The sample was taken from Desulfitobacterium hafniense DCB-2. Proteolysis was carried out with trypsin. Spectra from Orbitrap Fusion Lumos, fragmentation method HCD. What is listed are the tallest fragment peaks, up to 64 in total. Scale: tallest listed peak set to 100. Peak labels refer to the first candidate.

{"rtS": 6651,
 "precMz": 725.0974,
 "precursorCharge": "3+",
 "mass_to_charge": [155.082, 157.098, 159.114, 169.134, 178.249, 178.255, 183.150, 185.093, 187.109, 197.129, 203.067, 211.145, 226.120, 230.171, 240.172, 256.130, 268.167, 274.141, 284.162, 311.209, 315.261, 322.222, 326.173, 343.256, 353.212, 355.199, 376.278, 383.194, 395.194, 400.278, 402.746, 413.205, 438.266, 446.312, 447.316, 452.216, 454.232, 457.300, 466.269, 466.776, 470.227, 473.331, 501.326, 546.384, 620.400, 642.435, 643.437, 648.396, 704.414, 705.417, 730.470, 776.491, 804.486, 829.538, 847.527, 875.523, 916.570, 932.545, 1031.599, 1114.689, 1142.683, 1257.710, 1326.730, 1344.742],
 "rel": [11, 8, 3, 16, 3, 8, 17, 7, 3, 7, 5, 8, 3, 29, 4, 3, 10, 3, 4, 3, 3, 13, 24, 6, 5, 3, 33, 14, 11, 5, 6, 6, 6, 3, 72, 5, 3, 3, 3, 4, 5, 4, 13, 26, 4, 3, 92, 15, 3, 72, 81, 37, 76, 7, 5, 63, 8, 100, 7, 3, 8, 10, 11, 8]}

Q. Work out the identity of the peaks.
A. 376.28 y1; 447.32 y2; 546.38 y3; 643.44 y4; 322.22 y4 2+; 730.47 y5; 829.54 y6; 916.57 y7; 1031.60 y8; 343.26 b1; 400.28 b2; 501.33 b3; 648.40 b4; 705.42 b5; 804.49 b6; 875.52 b7; 932.55 b8; 1142.68 b10; 1257.71 b11; 1344.74 b12; 1326.73 b12-H2O; 315.26 a1; 473.33 a3; 620.40 a4; 776.49 a6; 847.53 a7; 1114.69 a10; 155.08 int GP; 157.10 int GV; 159.11 int SV-CO; 169.13 int PV-CO; 183.15 int PL-CO; 185.09 int SP; 187.11 int SV; 197.13 int PV; 203.07 int DS; 211.15 int PL; 226.12 int AGP; 256.13 int SVS-H2O; 268.17 int GPL; 274.14 int SVS; 284.16 int VSP; 326.17 int PLD; 355.20 int SPVA; 383.19 int GPLD; 413.21 int PLDS; 230.17 intact tag

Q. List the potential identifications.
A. {"(tmt)-LGTFGVAGPLDSVSPVAK(tmt)": "almost certain"}